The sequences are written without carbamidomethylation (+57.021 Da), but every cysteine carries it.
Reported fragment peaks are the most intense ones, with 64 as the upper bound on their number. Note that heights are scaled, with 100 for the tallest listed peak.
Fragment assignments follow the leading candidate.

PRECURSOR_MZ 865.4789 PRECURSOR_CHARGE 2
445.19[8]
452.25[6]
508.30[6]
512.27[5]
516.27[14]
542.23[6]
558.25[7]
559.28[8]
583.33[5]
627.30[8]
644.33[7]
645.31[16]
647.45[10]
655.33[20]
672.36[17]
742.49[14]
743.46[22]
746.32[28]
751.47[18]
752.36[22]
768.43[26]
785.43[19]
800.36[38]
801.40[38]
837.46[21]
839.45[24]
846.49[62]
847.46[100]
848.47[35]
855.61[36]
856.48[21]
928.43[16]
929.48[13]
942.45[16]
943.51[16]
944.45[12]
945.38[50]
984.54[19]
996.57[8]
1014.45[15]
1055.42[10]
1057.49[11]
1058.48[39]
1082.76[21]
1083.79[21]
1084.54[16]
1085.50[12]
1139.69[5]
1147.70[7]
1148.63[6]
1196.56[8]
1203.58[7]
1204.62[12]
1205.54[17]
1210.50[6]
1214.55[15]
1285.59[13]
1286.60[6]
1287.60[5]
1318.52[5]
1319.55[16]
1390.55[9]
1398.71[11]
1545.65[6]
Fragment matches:
445.19  y3 +LM(ox)R(+10)
516.27  y4 +A
645.31  y5 +E
746.32  y6 +T
945.38  y8 +AQ
1058.48  y9 +L
1205.54  y10 +F
1319.55  y11 +N
1390.55  y12 +A
752.36  y13^2 +L
672.36  b6
785.43  b7 +L
984.54  b9 +AQ
1214.55  b11 +TE
1285.59  b12 +A
1398.71  b13 +L
1545.65  b14 +M(ox)
627.30  y5-H2O
928.43  y8-NH3
743.46  y13-H2O^2
508.30  b5-NH3
655.33  b6-NH3
768.43  b7-NH3
839.45  b8-NH3
1196.56  b11-H2O
644.33  a6
1286.60  b12 13C
Plausible peptides:
1) ILLANFLAQTEALM(ox)R(+10)	99%
Elemental formula: C71[13C]6H130N16[15N]4O22S
Precursor error: -2.3 ppm
Bonds covered: 12 of 14
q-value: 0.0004
Protein: Glucose-6-phosphate isomerase (GPI, P06744)
Residues: 424-438
Neutral mass: 1728.943 Da

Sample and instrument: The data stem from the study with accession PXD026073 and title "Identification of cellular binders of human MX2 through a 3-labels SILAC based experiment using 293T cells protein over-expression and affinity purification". The analysed material came from Homo sapiens. Peptides were generated by digestion with trypsin. Analysis was carried out on LTQ Orbitrap Velos. Fragment tolerance: 0.5 m/z.